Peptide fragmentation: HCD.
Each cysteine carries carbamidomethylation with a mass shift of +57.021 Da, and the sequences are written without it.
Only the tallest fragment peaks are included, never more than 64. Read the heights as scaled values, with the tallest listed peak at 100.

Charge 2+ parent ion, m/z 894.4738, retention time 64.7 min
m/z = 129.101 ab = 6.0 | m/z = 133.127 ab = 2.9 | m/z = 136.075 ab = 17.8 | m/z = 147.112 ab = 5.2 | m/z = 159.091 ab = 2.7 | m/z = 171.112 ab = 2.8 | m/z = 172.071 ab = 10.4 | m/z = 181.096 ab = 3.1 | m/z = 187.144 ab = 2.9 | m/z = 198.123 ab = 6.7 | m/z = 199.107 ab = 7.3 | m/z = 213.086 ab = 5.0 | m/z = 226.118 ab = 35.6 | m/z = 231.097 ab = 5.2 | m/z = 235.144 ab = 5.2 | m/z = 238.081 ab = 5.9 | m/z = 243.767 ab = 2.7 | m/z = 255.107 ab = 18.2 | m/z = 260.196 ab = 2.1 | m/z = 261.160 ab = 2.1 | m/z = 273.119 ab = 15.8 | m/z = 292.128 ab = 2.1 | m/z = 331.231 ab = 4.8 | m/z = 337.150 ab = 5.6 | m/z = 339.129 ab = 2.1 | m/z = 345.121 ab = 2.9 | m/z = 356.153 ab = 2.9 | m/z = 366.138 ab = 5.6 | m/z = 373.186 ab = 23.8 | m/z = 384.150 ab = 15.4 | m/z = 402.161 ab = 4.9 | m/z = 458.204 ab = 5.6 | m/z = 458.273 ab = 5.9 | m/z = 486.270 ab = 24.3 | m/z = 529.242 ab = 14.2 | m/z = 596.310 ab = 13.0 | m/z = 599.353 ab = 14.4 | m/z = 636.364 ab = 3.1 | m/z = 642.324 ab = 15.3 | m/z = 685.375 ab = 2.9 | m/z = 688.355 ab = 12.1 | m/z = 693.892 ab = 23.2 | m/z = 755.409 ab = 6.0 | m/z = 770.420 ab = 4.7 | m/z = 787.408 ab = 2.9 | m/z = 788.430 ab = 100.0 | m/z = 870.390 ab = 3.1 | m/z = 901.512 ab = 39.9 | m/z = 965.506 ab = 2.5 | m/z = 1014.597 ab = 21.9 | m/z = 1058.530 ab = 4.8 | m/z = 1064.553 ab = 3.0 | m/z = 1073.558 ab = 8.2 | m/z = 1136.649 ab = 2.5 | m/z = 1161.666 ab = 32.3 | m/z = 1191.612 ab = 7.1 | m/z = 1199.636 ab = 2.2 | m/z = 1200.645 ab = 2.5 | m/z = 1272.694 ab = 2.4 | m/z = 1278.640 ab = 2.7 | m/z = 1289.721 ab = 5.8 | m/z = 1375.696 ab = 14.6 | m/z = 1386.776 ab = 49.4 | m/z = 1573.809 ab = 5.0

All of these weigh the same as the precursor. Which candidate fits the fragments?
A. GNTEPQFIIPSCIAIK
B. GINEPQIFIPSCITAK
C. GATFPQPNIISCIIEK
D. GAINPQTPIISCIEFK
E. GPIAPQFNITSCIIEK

A. Matched b and y ions by option: 13 for A, 2 for B, 1 for C, 1 for D and 1 for E.

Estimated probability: 99%
Peak annotations: 129.101 (y1-H2O) | 147.112 (y1) | 172.071 (b2) | 198.123 (PQ-CO internal) | 213.086 (TE-H2O internal) | 226.118 (PQ internal) | 231.097 (TE internal) | 255.107 (b3-H2O) | 260.196 (y2) | 261.160 (FI internal) | 273.119 (b3) | 331.231 (y3) | 345.121 (PSC internal) | 373.186 (PQF internal) | 384.150 (b4-H2O) | 402.161 (b4) | 458.204 (IPSC internal) | 486.270 (PQFI internal) | 529.242 (PSCIA internal) | 599.353 (PQFII internal) | 636.364 (y11-H2O²⁺) | 642.324 (PSCIAI internal) | 685.375 (y12-NH3²⁺) | 693.892 (y12²⁺) | 770.420 (y7-H2O) | 788.430 (y7) | 870.390 (b8-NH3) | 901.512 (y8) | 1014.597 (y9) | 1161.666 (y10) | 1272.694 (y11-NH3) | 1289.721 (y11) | 1386.776 (y12)